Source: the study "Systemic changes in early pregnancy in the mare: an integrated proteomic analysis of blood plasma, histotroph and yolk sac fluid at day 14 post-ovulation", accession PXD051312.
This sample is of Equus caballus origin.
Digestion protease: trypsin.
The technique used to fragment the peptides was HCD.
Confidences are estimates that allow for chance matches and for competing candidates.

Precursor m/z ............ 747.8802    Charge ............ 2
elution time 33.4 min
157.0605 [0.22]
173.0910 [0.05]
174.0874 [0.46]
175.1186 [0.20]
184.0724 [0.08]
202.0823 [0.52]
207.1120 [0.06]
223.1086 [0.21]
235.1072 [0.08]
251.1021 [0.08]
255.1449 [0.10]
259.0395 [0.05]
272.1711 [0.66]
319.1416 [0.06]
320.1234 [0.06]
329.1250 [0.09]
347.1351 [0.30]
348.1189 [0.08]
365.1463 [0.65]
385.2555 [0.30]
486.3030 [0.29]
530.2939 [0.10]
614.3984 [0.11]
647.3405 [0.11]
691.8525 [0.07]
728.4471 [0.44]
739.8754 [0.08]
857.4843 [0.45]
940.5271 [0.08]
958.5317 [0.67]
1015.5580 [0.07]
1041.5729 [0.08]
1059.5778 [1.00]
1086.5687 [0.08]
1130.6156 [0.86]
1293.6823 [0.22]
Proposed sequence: NSYATTENKTLPR (confidence 0.99)
Formula: C63H103N19O23; Calculated mass: 1493.7474 Da; Intensity explained: 91%; Cleavages seen: 11 of 12; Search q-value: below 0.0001; Source protein: BAR/IMD domain-containing adapter protein 2 (BAIAP2, A0A3Q2IGU2); Protein's organism: Equus caballus; Observed mass: 1493.746 Da
Interpreted peaks: y9 at 1059.5778; y10 at 1130.6156; y8 at 958.5317; y2 at 272.1711; b3 at 365.1463; b2 at 202.0823; a2 at 174.0874; y7 at 857.4843; y6 at 728.4471; y3 at 385.2555; b3-H2O at 347.1351; y4 at 486.3030; y11 at 1293.6823; internal-SY-CO at 223.1086; y1 at 175.1186; y5 at 614.3984; y11^2+ at 647.3405; y2-NH3 at 255.1449; y9^2+ at 530.2939; b3-NH3 at 348.1189; y9-H2O at 1041.5729; internal-YA at 235.1072; internal-SY at 251.1021; b2-H2O at 184.0724; y8-H2O at 940.5271; internal-YA-CO at 207.1120; internal-AT at 173.0910